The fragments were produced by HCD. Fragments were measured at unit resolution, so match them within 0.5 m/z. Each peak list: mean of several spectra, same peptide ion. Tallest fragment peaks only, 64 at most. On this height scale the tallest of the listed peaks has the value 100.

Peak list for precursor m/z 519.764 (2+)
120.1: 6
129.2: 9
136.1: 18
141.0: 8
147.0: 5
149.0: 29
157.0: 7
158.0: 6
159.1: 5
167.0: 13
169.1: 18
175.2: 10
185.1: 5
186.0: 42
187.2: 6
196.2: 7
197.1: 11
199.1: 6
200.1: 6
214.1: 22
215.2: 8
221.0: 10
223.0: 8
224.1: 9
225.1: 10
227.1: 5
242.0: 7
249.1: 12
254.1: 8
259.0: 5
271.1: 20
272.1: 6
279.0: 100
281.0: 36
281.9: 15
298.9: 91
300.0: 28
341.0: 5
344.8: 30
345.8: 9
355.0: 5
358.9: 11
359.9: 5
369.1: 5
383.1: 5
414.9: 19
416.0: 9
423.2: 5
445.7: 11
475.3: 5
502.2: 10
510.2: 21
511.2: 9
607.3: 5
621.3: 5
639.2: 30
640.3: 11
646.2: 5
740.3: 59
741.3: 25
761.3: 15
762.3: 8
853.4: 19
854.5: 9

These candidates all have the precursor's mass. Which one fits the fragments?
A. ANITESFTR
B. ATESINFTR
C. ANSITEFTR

(A)

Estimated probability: 99%
Assignments:
F immonium: 120.1
y1-H2O: 157.0
b2-NH3: 169.1
y1: 175.2
b2: 186.0
y2-NH3: 259.0
a3: 271.1
b3-H2O: 281.0
b4-NH3: 383.1
y3: 423.2
y4: 510.2
y5-H2O: 621.3
y5: 639.2
y5 13C: 640.3
y6: 740.3
y6 13C: 741.3
y7: 853.4
y7 13C: 854.5